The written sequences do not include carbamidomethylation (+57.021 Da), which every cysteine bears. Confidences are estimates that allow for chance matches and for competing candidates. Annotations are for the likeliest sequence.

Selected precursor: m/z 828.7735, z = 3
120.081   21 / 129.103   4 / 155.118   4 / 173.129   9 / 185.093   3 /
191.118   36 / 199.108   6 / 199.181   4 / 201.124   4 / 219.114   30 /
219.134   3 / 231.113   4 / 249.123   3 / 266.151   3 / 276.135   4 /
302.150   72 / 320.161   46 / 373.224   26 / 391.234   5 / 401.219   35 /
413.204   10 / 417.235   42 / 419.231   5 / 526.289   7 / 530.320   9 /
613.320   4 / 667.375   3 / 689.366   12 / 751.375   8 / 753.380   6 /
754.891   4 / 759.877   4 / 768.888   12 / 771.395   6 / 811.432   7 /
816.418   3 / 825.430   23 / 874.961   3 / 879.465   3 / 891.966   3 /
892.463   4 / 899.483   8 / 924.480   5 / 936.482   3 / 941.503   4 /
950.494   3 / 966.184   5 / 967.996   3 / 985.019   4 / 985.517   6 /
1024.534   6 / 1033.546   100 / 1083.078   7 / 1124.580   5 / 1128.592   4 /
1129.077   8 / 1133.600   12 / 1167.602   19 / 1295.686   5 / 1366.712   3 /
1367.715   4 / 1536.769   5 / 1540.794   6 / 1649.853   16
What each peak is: 219.134 [y2 +SL], 417.235 [y4 +PT], 530.320 [y5 +L], 667.375 [y6 +H], 1167.602 [y11], 1295.686 [y12 +K], 1540.794 [y15 +SSA], 891.966 [y17^2 +EL], 941.503 [y18^2 +V], 985.019 [y19^2 +S], 1033.546 [y20^2 +P], 219.114 [b2 +AF], 320.161 [b3 +T], 419.231 [b4 +V], 1083.078 [b21^2], 1133.600 [b22^2 +T], 201.124 [y2-H2O], 1024.534 [y20-H2O^2], 302.150 [b3-H2O], 401.219 [b4-H2O], 1124.580 [b22-H2O^2], 191.118 [a2], 391.234 [a4], 185.093 [PS internal], 199.108 [PT internal], 231.113 [FT-H2O internal], 249.123 [FT internal], 413.204 [PSVE internal], 526.289 [PSVEL internal], 613.320 [PSVELS internal], 120.081 [Imm-F], 892.463 [y17^2 isotope], 985.517 [y19^2 isotope]
Proposed peptides:
- AFTVPSVELSSAKPSQTSHLPTSL | 0.99
Mods: none; Molecular formula: C110H178N28O37; Share of listed intensity explained: 71%; Bonds covered: 14 of 23; Organism: Homo sapiens; Order not shown by the fragments: A1-F2, E8-L9, S10-A12, P14-S18, S23-L24

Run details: Sample from Homo sapiens. The experiment used HCD for fragmentation.